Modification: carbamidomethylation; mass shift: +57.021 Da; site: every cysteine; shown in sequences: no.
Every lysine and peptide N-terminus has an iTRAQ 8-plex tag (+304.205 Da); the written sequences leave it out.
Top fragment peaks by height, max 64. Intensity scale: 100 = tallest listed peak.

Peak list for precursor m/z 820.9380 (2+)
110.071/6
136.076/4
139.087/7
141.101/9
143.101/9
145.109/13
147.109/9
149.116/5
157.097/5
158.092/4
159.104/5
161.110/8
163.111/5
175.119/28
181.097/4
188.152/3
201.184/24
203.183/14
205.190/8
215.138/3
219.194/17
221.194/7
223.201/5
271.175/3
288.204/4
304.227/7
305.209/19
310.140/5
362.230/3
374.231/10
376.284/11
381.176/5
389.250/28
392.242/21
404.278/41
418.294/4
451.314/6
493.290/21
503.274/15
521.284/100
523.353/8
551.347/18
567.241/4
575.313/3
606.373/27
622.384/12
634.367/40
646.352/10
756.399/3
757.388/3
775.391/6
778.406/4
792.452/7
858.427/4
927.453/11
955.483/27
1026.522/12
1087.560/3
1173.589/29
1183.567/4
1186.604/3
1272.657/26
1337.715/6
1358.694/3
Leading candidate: VFAPM[Oxidation]EAADTLR [99%]
PTMs: oxidation on M5; Elemental formula: C65[13C]7H117N18[15N]O22S; Theoretical neutral mass: 1639.8546 Da; Matched intensity: 35%; Source protein: Sulfhydryl oxidase (PHATRDRAFT_43224, B7FR17); Species: Phaeodactylum tricornutum; Order not fixed by the main ion series: P4-M5, A8-D9
Interpreted peaks:
175.119  y1 +R
288.204  y2 +L
389.250  y3 +T
575.313  y5 +AD
646.352  y6 +A
775.391  y7 +E
404.278  b1 +V
551.347  b2 +F
622.384  b3 +A
158.092  y1-NH3
271.175  y2-NH3
757.388  y7-H2O
858.427  y8-CH4SO
955.483  y9-CH4SO
1026.522  y10-CH4SO
1173.589  y11-CH4SO
376.284  a1
523.353  a2
305.209  intact tag

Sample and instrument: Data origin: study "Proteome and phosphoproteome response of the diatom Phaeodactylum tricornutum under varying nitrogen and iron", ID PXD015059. Material from Phaeodactylum tricornutum was analysed. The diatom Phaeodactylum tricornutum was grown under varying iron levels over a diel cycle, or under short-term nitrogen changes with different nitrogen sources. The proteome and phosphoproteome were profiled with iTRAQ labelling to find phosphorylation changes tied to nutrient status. Sample conditions: material: cells. Digestion enzyme: trypsin. Source instrument: LTQ Orbitrap Velos.